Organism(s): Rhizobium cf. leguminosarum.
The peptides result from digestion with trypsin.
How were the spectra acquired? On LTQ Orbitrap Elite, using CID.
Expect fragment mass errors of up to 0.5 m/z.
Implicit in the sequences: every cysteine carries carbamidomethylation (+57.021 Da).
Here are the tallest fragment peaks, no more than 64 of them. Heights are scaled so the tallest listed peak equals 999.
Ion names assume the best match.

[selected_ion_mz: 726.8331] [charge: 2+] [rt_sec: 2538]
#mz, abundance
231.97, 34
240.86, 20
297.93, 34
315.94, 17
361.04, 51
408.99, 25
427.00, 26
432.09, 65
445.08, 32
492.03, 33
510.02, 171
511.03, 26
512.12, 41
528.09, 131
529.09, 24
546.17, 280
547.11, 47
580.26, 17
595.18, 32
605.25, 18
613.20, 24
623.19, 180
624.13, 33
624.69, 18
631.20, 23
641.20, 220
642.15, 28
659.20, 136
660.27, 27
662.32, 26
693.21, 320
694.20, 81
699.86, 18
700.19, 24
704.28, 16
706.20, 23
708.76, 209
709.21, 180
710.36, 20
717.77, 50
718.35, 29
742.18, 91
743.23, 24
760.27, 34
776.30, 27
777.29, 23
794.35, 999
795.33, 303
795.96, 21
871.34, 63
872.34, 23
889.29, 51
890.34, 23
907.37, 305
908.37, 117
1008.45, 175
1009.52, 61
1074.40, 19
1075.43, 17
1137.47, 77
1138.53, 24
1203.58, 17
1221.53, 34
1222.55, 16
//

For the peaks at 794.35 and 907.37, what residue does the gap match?
The two peaks differ by 113.02; this matches leucine or isoleucine (L/I), residue mass 113.08.

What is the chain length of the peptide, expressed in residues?
13 residues in total.

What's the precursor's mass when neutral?
Applying (m/z − 1.00728) × 2 yields 1451.652 Da.

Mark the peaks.
- y2, 231.97
- y3, 361.04
- y4, 432.09
- y6, 693.21
- y7, 794.35
- y8, 907.37
- y9, 1008.45
- y10, 1137.47
- y12^2, 662.32
- b4, 445.08
- b6, 659.20
- b7, 760.27
- b11, 1221.53
- y7-18, 776.30
- b3-18, 297.93
- b4-18, 427.00
- b5-18, 528.09
- b6-18, 641.20
- b7-18, 742.18
- b10-18, 1074.40
- a6, 631.20
- b5 or y5, 546.17
- prec-18^2, 717.77
- b5-18+i, 529.09
- b6-18+i, 642.15
- b6+i, 660.27
- y6+i, 694.20
- y7+i, 795.33
- y8+i, 908.37
- y9+i, 1009.52
- y10+i, 1138.53
- b11+i, 1222.55

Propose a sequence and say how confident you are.
EGEETITFNAEGR
Chance of being right: 0.99

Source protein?
DUF4440 domain-containing protein (A4A59_33080, A0A154I8U7, Rhizobium leguminosarum), residues 97 to 109; it is shared, with other genes numbering 13.

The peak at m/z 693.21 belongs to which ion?
The peak at m/z 693.21 comes from y6, that is, the last 6 residues (FNAEGR), charge 1+.

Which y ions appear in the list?
y2, y3, y4, y6, y7, y8, y9, y10 and y12.

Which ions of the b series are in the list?
b4, b6, b7 and b11.